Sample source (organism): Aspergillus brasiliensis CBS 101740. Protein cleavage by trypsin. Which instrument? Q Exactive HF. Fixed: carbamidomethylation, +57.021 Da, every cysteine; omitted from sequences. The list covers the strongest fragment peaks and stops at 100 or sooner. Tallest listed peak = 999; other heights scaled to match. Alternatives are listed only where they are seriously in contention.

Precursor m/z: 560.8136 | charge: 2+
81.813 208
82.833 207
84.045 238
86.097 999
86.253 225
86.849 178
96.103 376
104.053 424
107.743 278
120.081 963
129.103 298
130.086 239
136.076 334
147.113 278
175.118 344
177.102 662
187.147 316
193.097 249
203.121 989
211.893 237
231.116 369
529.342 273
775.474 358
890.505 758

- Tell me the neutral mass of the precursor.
  1119.613 Da, the result of (m/z minus 1.00728) times 2.

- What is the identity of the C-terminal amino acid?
  Arginine, written R.

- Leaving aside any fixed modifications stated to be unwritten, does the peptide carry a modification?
  No.

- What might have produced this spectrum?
  1) MVDFVIQIR | firm

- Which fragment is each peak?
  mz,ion
84.045,immonium Q-17
86.097,immonium L/I
104.053,immonium M
120.081,immonium F
175.118,y1
203.121,a2
231.116,b2
529.342,y4
775.474,y6
890.505,y7

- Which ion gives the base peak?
  The signal at m/z 86.097 is annotated immonium L/I: the immonium ion of leucine or isoleucine.

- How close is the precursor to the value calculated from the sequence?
  m/z calculated: 560.8128. Resulting error: +1.4 ppm.

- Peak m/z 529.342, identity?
  The ion at m/z 529.342 is y4, corresponding to the last 4 residues (IQIR), charge 1+.